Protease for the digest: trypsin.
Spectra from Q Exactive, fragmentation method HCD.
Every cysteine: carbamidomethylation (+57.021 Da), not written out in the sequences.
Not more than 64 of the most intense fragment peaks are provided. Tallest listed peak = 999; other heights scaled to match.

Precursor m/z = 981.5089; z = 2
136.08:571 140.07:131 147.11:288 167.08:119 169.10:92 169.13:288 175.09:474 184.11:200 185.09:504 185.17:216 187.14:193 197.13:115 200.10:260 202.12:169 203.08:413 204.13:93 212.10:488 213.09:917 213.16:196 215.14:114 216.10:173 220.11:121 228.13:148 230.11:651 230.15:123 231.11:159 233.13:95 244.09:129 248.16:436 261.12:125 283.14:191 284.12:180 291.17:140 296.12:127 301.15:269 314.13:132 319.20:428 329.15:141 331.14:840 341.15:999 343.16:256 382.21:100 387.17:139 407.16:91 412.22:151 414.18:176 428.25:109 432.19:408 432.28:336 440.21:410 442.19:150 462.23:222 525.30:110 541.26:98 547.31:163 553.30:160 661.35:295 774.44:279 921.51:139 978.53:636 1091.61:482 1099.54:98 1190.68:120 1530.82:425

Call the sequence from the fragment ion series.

With a charge of 2+, the precursor at m/z 981.5089 amounts to 1961.003 Da as a neutral molecule.

The y-ion series, read from the C-terminus, with a start of 19.018 (water plus a proton):
y1 147.11: +128.09 = K
y2 248.16: +101.05 = T
y3 319.20: +71.04 = A
y4 432.28: +113.08 = L/I
y5 547.31: +115.03 = D
y6 661.35: +114.04 = N
y7 774.44: +113.09 = L/I
y8 921.51: +147.07 = F
y9 978.53: +57.02 = G
y10 1091.61: +113.08 = L/I
y11 1190.68: +99.07 = V
y(n) 1530.82: +340.14 = a gap, left open
Interval from the last y ion to the full peptide (MH+): 431.19 = a gap, left open

b ladder (N-terminus first), start = proton (1.007):
b2 203.08: +202.07 = a gap that could be A + M, or D + S
b3 331.14: +128.06 = Q
b4 432.19: +101.05 = T

The steps fix <202.07>QT<340.14>VLGFLNDLATK, where a mass stands for residues that they leave open. Read L as L or I.

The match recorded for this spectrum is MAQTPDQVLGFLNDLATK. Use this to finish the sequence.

202.07 = MA (calculated 202.078)
340.14 = PDQ (calculated 340.138)
Its calculated mass is 1960.993 Da, and the precursor gives 1961.003.

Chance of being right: 0.99
Annotated peaks:
147.11 y_1+
248.16 y_2+
319.20 y_3+
432.28 y_4+
547.31 y_5+
661.35 y_6+
774.44 y_7+
921.51 y_8+
978.53 y_9+
1091.61 y_10+
1190.68 y_11+
1530.82 y_14+
203.08 b_2+
331.14 b_3+
432.19 b_4+
230.15 y_2-H2O+
414.18 b_4-H2O+
175.09 a_2+
283.14 int AQT-H2O
296.12 int TPD-H2O
301.15 int AQT
314.13 int TPD
341.15 int PDQ
343.16 int DQV
440.21 int PDQV
442.19 int QTPD
553.30 int PDQVL